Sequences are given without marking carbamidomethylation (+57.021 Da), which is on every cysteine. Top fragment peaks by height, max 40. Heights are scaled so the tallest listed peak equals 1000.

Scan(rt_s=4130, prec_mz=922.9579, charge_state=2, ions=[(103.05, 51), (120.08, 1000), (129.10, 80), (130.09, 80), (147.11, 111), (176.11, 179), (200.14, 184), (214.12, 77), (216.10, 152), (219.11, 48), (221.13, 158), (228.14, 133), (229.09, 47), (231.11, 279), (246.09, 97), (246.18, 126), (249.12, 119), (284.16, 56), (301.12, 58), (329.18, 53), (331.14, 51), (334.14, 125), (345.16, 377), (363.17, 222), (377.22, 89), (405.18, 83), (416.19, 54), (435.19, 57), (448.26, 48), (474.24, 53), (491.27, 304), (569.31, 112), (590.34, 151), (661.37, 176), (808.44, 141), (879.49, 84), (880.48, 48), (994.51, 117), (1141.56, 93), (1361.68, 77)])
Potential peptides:
1. FTNLNNFDAFAVNMVK 0.99
Modified residues: none
Precursor error: +4.6 ppm
Intensity explained: 87%
Cleavages seen: 12 of 15
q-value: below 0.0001
Neutral mass: 1843.901 Da
Order not fixed by the main ion series: F1-T2, L4-N6
Identified fragments: y1 at 147.11 | y2 at 246.18 | y3 at 377.22 | y4 at 491.27 | y5 at 590.34 | y6 at 661.37 | y7 at 808.44 | y8 at 879.49 | y9 at 994.51 | y10 at 1141.56 | b2 at 249.12 | b3 at 363.17 | y1-H2O at 129.10 | y1-NH3 at 130.09 | y4-NH3 at 474.24 | b2-H2O at 231.11 | b3-H2O at 345.16 | a2 at 221.13 | int. NL-CO at 200.14 | int. VN at 214.12 | int. TN at 216.10 | int. AF at 219.11 | int. NL at 228.14 | int. NN at 229.09 | int. NM at 246.09 | int. TNL at 329.18 | int. FDA at 334.14 | int. DAFA at 405.18 | int. AVNM at 416.19 | Imm-F at 120.08

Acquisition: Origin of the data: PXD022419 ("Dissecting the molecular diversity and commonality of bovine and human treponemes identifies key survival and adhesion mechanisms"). Recorded for this sample: material: cell pellet. Digestion enzyme: trypsin. These spectra were measured on Q Exactive.